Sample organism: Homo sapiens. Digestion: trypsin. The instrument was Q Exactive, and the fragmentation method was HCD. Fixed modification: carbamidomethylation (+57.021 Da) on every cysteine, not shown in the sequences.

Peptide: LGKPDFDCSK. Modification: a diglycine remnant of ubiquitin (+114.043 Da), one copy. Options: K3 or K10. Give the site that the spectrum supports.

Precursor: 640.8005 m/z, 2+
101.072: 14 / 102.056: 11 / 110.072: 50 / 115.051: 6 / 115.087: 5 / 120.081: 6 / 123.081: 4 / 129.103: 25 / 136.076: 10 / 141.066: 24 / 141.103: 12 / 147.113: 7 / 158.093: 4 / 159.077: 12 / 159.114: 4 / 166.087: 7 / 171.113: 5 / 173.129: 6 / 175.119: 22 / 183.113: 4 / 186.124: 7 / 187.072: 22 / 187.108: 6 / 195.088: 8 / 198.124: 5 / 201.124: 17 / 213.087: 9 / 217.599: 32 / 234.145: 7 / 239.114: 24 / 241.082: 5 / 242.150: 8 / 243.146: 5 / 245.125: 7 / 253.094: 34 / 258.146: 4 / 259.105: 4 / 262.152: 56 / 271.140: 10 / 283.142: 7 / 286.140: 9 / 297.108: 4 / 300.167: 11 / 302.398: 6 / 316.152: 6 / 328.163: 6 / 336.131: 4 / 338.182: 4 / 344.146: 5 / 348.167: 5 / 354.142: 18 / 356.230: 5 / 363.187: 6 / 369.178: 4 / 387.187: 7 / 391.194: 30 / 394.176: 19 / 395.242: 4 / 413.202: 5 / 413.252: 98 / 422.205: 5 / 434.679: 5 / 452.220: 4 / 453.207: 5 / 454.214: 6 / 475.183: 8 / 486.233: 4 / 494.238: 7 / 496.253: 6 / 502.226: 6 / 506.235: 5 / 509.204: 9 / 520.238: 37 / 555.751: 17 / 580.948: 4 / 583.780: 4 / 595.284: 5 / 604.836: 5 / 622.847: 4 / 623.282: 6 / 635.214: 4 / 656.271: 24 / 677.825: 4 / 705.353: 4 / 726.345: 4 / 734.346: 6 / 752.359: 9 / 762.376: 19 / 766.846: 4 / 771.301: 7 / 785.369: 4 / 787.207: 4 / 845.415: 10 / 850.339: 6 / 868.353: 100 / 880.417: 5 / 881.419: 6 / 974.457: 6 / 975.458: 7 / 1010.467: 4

K3 bears the modification, and the peptide is LGK[GG]PDFDCSK. K3 accounts for b_3 at 413.252, y_5 at 656.271 and y_7 at 868.353, which K10 cannot do.

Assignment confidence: 99%
Interpreted peaks:
120.081 imm. F
129.103 y_1-H2O
147.113 y_1
171.113 b_2
234.145 y_2
394.176 y_3
395.242 b_3-H2O
413.252 b_3
434.679 y_7 2+
475.183 PDFD internal
509.204 y_4
555.751 y_8 2+
635.214 PDFDC internal
656.271 y_5
771.301 y_6
850.339 y_7-H2O
868.353 y_7